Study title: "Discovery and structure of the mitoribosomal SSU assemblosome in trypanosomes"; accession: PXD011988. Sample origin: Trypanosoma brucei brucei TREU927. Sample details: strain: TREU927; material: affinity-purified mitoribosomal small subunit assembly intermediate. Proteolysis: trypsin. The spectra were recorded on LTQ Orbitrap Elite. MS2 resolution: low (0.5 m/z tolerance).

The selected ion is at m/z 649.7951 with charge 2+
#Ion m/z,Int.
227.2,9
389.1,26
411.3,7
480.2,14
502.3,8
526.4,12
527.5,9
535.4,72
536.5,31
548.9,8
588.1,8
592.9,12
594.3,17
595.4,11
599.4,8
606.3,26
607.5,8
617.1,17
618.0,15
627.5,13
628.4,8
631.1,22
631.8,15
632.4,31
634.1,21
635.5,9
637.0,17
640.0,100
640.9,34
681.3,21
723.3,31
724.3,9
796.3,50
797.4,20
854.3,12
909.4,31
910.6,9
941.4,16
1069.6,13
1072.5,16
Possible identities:
* LDC(+57.02)LDSNGFEK picked at isotope +1, probability 0.90
* ILMSMAC(+57.02)TSER, probability 0.05
Another sequence also explains some of the peaks.
PTMs: carbamidomethylation on C3 | Molecular formula: C54H84N14O21S | Intensity explained: 53% | Observed mass: 1297.576 Da (M+1 peak)
Labelled peaks, taking the likeliest candidate: 640.0 p-18^2+, 535.4 y9^2+, 796.3 y7, 909.4 y8, 389.1 b3, 681.3 y6, 797.4 y7 M+1, 617.1 b5, 594.3 y5, 480.2 y4, 1069.6 y9, 526.4 y9-18^2+, 592.9 y10^2+, 910.6 y8 M+1, 599.4 b5-18, 502.3 b4